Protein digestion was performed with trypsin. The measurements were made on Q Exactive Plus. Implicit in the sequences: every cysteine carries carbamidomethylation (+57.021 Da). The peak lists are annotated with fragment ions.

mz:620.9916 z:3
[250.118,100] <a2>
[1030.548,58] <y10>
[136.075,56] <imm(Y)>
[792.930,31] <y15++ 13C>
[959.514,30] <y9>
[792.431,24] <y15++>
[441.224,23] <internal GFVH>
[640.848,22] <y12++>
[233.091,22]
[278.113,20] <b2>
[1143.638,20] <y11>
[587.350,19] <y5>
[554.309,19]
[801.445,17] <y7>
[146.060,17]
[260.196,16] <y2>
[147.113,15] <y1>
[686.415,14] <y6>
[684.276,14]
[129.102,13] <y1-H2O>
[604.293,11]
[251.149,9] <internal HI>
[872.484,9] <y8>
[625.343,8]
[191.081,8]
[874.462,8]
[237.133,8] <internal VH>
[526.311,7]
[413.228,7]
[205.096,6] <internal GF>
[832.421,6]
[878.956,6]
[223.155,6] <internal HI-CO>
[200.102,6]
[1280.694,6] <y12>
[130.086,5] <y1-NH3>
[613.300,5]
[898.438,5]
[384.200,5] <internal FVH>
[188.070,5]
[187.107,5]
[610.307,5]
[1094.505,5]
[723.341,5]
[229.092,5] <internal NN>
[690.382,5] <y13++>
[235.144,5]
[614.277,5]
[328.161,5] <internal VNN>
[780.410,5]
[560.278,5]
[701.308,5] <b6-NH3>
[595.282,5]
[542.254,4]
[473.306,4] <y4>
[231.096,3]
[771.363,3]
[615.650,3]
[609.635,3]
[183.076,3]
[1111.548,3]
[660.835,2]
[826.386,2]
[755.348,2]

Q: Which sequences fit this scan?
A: NYGFVHIASADVNNVIK [99%]

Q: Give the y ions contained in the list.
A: y1, y2, y4, y5, y6, y7, y8, y9, y10, y11, y12, y13 and y15.